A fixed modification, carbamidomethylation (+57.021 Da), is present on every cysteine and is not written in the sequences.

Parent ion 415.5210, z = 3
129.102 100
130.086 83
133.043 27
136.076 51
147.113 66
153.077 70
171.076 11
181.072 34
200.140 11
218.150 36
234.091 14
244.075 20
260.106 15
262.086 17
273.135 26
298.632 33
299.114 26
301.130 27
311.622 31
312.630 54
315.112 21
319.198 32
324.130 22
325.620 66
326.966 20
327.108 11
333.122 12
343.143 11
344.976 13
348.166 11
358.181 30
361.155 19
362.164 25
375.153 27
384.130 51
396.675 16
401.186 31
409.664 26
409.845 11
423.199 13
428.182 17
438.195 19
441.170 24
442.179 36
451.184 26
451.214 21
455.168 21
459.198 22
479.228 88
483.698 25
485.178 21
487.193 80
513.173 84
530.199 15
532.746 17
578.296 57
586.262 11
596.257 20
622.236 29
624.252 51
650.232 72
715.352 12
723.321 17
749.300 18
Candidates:
1. [+43.0058]-HYGEHVCTAK (confident)
Mods: carbamylation on the N-terminus; Formula: C52H77N17O17S; Theoretical neutral mass: 1243.5404 Da; Explained intensity: 46%; Cleavages seen: 8 of 9; Protein match: Myb-binding protein 1A (MYBBP1A, Q9BQG0); Position in protein: 332-341; Organism: Homo sapiens; Stretches of unproven order: G3-E4
Fragment annotation:
129.102,y1-H2O
479.228,y4
130.086,y1-NH3
487.193,internal-YGEH
153.077,a1
147.113,y1
578.296,y5
136.076,Y immonium
218.150,y2
181.072,b1
319.198,y3
358.181,y6^2
133.043,C(cam) immonium
324.130,internal-GEH
315.112,internal-CTA-H2O
451.214,y8^2
361.155,internal-VCT
532.746,y9^2
530.199,b4
423.199,internal-GEHV
715.352,y6
333.122,internal-CTA
343.143,internal-VCT-H2O
409.845,parent-NH3^3
200.140,y2-H2O

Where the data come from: Taxonomy: Homo sapiens. Sample details: clinical group: histologically normal; time: adult; material: CD4+ T cells; extract: basic reversed-phase peptide fractionation; method: basic reversed-phase fractionation, LTQ Orbitrap Elite; fraction: 09. The proteins underwent trypsin digestion. Precursor fragmentation: HCD.